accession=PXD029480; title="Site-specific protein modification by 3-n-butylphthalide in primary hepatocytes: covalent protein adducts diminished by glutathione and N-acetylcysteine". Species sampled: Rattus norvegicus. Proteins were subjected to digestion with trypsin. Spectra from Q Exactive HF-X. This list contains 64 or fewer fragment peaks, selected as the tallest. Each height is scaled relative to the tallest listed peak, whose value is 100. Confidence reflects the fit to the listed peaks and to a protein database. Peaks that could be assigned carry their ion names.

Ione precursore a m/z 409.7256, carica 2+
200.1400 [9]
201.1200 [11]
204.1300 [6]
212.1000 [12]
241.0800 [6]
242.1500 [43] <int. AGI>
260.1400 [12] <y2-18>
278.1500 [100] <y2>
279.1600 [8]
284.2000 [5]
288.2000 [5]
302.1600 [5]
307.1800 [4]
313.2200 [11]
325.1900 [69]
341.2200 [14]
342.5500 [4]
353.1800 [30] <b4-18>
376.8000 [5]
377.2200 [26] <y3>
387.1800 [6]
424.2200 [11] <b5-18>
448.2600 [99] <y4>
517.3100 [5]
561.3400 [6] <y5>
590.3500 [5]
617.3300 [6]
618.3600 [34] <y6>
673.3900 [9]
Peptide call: EAGIAVMK - 0.99
Intensity explained: 64%
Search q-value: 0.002
Cleavage: one end was not made by the enzyme
Residues the ladder does not order: E1-A2, M7-K8